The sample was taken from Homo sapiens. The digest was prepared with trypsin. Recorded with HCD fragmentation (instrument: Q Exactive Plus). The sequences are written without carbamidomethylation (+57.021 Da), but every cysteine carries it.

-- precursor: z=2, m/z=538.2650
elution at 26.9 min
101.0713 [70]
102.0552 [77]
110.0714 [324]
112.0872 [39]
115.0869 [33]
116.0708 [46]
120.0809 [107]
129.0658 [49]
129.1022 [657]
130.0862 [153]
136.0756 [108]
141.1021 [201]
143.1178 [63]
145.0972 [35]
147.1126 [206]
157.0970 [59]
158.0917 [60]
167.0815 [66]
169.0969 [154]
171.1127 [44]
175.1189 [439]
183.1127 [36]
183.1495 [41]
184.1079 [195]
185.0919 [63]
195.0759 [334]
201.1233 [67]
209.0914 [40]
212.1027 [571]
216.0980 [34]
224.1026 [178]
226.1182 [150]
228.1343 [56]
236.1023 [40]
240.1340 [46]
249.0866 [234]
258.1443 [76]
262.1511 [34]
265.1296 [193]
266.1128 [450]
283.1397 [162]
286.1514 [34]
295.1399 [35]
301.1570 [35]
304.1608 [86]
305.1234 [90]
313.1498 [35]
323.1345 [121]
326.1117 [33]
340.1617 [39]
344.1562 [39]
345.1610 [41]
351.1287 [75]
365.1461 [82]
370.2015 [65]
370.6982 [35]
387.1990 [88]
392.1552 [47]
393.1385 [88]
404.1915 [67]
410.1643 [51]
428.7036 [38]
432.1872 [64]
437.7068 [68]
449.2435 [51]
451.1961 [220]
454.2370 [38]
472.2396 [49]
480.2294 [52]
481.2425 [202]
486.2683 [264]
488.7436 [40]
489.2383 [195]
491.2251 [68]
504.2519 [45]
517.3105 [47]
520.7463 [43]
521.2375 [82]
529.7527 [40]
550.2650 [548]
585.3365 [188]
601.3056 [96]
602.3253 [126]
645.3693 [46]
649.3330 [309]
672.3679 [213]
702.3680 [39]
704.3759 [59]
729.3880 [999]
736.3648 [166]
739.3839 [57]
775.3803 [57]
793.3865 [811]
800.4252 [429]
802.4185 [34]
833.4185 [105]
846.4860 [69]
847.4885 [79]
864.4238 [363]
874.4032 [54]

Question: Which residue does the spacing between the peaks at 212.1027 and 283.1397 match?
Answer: Gap of 71.0370 observed, consistent with residue mass 71.0371 for alanine (A).

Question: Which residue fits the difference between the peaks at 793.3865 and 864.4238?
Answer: The peaks are 71.0373 apart, matching alanine (A) with residue mass 71.0371.

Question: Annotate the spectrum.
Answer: int AG-CO (101.0713); E immonium (102.0552); R-NH3 immonium (112.0872); int AG (129.0658); int PA-CO (141.1021); y1-NH3 (158.0917); int PA (169.0969); y1 (175.1189); a2 (184.1079); b2-NH3 (195.0759); b2 (212.1027); int AGS (216.0980); int PAG (226.1182); b3-H2O (265.1296); b3-NH3 (266.1128); b3 (283.1397); y2-H2O (286.1514); y2 (304.1608); int PAGS (313.1498); b4-NH3 (323.1345); b4 (340.1617); y3-CH4SO (387.1990); b5-NH3 (410.1643); y9-CH4SO++ (449.2435); y3 (451.1961); y9-H2O++ (472.2396); y9++ (481.2425); y4-CH4SO (486.2683); p-NH3++ (529.7527); y4 (550.2650); y5-CH4SO (585.3365); y5 (649.3330); y6-CH4SO (672.3679); y7-CH4SO (729.3880); y6 (736.3648); y7-H2O (775.3803); y7 (793.3865); y8-CH4SO (800.4252); y8 (864.4238)

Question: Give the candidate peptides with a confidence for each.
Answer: NPAGSVVM[Oxidation]ER
Confidence: confident, 99%

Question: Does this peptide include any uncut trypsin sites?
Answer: No.